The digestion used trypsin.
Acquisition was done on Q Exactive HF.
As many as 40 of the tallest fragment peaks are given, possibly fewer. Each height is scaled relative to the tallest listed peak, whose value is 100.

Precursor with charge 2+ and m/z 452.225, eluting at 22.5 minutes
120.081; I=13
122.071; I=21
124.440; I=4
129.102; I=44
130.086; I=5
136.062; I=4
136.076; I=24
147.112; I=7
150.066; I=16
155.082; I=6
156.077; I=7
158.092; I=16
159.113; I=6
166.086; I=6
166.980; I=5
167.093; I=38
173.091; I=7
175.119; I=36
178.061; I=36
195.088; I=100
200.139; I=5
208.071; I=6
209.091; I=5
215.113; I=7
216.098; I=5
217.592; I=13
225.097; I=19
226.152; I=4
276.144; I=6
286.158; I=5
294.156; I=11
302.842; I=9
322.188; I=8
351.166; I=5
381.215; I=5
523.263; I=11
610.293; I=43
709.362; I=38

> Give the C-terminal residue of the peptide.
It is arginine (R).

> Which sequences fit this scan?
  GHVSAGYGR, probability 0.99

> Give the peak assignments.
195.088,b2
610.293,y6
709.362,y7
167.093,a2
175.119,y1
136.076,imm(Y)
158.092,y1-NH3
523.263,y5
294.156,b3
215.113,y2-NH3
276.144,b3-H2O
216.098,internal SAG

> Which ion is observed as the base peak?
m/z 195.088 corresponds to b2, i.e. the first 2 residues (GH), charge 1+.

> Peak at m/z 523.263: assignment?
Peak at m/z 523.263, assigned y5: the last 5 residues (AGYGR), charge 1+.

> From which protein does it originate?
ATP-dependent DNA helicase CHL1 (ABL_07444, A0A117E1Y9, Aspergillus niger), residues 922 to 930 (other genes whose proteins hold it: 9).

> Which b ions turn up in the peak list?
b2 and b3.